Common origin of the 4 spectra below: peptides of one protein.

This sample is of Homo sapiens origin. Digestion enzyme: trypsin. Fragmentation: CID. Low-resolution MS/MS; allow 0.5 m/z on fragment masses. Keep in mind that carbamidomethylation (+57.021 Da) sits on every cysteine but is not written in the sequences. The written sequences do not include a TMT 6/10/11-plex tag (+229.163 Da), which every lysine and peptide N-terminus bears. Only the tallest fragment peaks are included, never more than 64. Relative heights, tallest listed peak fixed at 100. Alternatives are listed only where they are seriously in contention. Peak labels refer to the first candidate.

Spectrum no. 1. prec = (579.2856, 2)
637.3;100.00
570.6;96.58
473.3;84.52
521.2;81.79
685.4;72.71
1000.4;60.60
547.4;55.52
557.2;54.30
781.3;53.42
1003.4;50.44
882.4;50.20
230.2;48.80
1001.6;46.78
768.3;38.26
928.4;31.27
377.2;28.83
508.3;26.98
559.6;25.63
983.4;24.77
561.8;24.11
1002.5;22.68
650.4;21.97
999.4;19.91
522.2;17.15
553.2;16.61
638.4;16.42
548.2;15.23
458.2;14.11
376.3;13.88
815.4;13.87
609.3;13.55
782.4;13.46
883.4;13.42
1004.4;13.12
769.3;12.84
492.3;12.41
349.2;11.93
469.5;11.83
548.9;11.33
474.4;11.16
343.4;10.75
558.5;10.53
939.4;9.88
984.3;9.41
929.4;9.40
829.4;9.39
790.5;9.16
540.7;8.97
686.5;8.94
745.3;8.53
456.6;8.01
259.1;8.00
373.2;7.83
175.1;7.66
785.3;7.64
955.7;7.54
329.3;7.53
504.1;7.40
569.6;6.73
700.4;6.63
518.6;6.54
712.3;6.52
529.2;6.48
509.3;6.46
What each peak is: y_1 +R = 175.1, y_4 +MNT = 521.2, y_5 +E = 650.4, y_6 +M = 781.3, b_1 +F = 377.2, b_2 +M = 508.3, b_3 +E = 637.3, b_4 +M = 768.3, b_5 +N = 882.4, b_6 +T = 983.4, y_2-NH3 = 259.1, y_3-NH3 = 373.2, y_4-NH3 = 504.1, a_1 = 349.2, a_3 = 609.3, precursor-H2O^2 = 570.6, b_2 M+1 = 509.3, y_4 M+1 = 522.2, b_3 M+1 = 638.4, b_4 M+1 = 769.3, y_6 M+1 = 782.4, b_5 M+1 = 883.4, b_6 M+1 = 984.3
Peptide call: FMEMNTR
Confidence: 0.99

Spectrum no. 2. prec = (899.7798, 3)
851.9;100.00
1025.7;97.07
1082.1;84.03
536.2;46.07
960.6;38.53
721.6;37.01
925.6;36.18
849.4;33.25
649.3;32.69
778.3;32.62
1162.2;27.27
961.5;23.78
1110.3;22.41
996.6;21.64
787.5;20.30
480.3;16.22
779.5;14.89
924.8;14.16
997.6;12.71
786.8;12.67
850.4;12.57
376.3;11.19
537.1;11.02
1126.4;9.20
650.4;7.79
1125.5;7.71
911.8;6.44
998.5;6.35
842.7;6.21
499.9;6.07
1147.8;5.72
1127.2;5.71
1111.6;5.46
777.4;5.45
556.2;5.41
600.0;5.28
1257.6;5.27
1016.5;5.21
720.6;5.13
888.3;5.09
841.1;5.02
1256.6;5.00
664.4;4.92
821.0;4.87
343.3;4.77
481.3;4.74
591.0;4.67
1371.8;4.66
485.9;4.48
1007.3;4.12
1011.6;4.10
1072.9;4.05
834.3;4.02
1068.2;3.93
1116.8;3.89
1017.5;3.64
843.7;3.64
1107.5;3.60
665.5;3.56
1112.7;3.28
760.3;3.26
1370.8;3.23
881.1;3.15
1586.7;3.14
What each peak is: y_1 +K = 376.3, y_2 +C = 536.2, y_3 +L = 649.3, y_4 +E = 778.3, y_5 +A = 849.4, y_6 +F = 996.6, y_7 +E = 1125.5, y_8 +M = 1256.6, y_9 +N = 1370.8, y_11 +SE = 1586.7, b_1 +I = 343.3, b_2 +H = 480.3, b_7 = 998.5, b_7^2 = 499.9, b_8 +L = 1111.6, b_9^2 +S = 600.0, b_10^2 +E = 664.4, b_11^2 +N = 721.6, b_12^2 +M = 786.8, b_13^2 +E = 851.9, b_14^2 +F = 924.8, b_15^2 +A = 960.6, y_7-H2O = 1107.5, b_2 M+1 = 481.3, y_2 M+1 = 537.1, y_3 M+1 = 650.4, y_4 M+1 = 779.5, y_6 M+1 = 997.6, b_8 M+1 = 1112.7
Peptide call: IHPGCGFLSENMEFAELCK
Confidence: 0.99

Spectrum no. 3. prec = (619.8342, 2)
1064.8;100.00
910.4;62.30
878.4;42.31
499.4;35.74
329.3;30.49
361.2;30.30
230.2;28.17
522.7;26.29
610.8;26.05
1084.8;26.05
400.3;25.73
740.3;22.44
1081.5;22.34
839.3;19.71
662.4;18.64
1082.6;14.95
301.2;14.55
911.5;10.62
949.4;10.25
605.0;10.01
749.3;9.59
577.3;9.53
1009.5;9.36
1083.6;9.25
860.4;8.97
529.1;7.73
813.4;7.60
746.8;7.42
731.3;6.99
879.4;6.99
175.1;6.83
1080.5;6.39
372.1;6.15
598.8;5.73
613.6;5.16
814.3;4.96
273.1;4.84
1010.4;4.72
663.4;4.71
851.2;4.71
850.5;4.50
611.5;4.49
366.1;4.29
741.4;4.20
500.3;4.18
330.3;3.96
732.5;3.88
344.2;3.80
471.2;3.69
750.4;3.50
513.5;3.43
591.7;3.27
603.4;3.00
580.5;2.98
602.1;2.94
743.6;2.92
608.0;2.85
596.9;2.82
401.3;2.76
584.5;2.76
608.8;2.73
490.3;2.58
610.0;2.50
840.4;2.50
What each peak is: y_1 +R = 175.1, y_3 +AD = 361.2, y_4 +E = 490.3, y_5 +S = 577.3, y_6 +Y = 740.3, y_7 +V = 839.3, y_8 +A = 910.4, b_1 +V = 329.3, b_2 +A = 400.3, b_3 +V = 499.4, b_4 +Y = 662.4, b_5 +S = 749.3, b_6 +E = 878.4, b_7 +A = 949.4, b_8 +D = 1064.8, y_2-NH3 = 273.1, y_3-NH3 = 344.2, b_5-H2O = 731.3, b_6-H2O = 860.4, a_1 = 301.2, a_3 = 471.2, a_6 = 850.5, precursor-H2O^2 = 610.8, b_2 M+1 = 401.3, b_3 M+1 = 500.3, b_4 M+1 = 663.4, b_5-H2O M+1 = 732.5, y_6 M+1 = 741.4, b_5 M+1 = 750.4, y_7 M+1 = 840.4, b_6 M+1 = 879.4, y_8 M+1 = 911.5
Peptide call: VAVYSEADR
Confidence: 0.99

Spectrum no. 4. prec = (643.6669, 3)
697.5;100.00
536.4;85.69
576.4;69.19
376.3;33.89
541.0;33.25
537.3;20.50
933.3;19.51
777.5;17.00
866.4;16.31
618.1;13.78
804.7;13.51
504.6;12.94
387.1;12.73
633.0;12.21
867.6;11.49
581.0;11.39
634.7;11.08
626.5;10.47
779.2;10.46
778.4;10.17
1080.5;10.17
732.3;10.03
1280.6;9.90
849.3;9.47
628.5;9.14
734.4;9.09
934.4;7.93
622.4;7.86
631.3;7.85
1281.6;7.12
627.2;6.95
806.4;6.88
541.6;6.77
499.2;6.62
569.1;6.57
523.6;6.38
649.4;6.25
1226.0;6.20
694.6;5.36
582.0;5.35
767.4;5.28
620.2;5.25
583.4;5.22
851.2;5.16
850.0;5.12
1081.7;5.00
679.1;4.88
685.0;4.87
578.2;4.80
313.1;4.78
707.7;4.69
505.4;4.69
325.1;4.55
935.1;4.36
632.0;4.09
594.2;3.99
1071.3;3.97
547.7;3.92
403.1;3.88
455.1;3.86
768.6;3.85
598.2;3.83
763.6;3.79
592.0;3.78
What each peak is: y_1 +K = 376.3, y_2 +C = 536.4, y_3 +L = 649.4, y_5 +AE = 849.3, b_6 = 933.3, b_7 +F = 1080.5, b_7^2 = 541.0, b_8^2 +A = 576.4, b_9 +E = 1280.6, b_10^2 +L = 697.5, b_11^2 +C = 777.5, y_2 M+1 = 537.3, b_6 M+1 = 934.4, b_7 M+1 = 1081.7, b_9 M+1 = 1281.6
Peptide call: LSENMEFAELCK
Confidence: 0.99

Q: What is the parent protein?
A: Methylcrotonoyl-CoA carboxylase subunit alpha, mitochondrial (MCCC1, Q96RQ3).

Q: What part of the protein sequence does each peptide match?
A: VAVYSEADR (76-84), IHPGCGFLSENMEFAELCK (125-143), LSENMEFAELCK (132-143), FMEMNTR (333-339).

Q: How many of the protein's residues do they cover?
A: Of 725 residues, they cover 35 (5%).